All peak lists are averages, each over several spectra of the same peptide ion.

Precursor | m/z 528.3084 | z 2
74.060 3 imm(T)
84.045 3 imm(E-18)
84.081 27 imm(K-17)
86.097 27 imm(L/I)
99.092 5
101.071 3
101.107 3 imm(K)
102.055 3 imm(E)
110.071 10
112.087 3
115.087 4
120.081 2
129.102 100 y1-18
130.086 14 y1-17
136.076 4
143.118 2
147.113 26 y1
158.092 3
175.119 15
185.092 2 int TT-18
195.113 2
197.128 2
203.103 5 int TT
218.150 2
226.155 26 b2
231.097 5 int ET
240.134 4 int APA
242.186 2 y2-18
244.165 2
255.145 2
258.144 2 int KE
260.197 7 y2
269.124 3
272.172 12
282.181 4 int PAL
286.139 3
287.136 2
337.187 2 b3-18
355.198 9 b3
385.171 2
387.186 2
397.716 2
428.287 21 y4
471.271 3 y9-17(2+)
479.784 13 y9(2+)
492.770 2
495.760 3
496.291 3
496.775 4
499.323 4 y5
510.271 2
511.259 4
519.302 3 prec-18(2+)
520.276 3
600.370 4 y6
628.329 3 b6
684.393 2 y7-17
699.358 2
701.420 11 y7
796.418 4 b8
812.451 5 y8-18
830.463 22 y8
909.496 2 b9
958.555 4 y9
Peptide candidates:
- PKETTAPALK: 99%
Molecular formula: C47H82N12O15
Monoisotopic mass: 1054.6023 Da
From protein: Magnesium-transporting ATPase, P-type 1 (mgtA, P0ABB8)
Protein's organism: Escherichia coli

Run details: Source species: Escherichia coli. Tandem mass spectra were obtained by HCD.